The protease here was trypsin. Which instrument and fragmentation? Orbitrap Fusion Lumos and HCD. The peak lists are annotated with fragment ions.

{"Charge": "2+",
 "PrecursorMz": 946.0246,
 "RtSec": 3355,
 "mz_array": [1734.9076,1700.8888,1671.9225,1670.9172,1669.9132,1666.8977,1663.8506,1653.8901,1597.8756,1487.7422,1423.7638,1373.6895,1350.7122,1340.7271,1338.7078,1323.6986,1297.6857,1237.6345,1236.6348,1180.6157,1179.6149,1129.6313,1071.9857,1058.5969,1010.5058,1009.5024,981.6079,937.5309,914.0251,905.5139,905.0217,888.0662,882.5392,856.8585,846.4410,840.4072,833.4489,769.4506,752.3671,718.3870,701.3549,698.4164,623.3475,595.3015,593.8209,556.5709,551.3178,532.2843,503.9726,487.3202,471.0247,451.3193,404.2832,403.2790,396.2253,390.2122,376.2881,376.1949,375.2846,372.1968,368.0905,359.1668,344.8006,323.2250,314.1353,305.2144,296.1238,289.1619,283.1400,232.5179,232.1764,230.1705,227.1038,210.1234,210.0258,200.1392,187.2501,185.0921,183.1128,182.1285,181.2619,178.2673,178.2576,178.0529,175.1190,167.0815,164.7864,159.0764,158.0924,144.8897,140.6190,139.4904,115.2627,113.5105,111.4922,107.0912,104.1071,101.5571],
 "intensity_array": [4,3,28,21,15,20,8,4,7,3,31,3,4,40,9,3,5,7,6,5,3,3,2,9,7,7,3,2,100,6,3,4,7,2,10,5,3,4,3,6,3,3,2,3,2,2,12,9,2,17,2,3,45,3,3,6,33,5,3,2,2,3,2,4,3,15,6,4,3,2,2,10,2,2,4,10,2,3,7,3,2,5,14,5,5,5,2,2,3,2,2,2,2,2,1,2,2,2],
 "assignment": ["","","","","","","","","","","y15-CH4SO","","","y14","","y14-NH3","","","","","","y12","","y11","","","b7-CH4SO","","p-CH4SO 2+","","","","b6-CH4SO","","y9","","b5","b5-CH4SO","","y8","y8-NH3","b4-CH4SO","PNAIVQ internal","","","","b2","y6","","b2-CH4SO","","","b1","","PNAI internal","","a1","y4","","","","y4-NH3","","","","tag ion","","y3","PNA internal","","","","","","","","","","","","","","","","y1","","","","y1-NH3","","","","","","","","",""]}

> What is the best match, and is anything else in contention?
[TMTpro]-VM[Oxidation]PNAIVQSVGVSGGR, 0.99

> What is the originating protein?
Apoptosis-inducing factor 1, mitochondrial (Aifm1, Q9Z0X1), residues 362 to 377; number of other genes with the same peptide: 1.

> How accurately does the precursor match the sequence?
theoretical_mz=946.0232; error=+1.5 ppm.

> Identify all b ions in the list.
b1, b2 and b5.

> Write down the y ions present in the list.
y1, y3, y4, y6, y8, y9, y11, y12 and y14.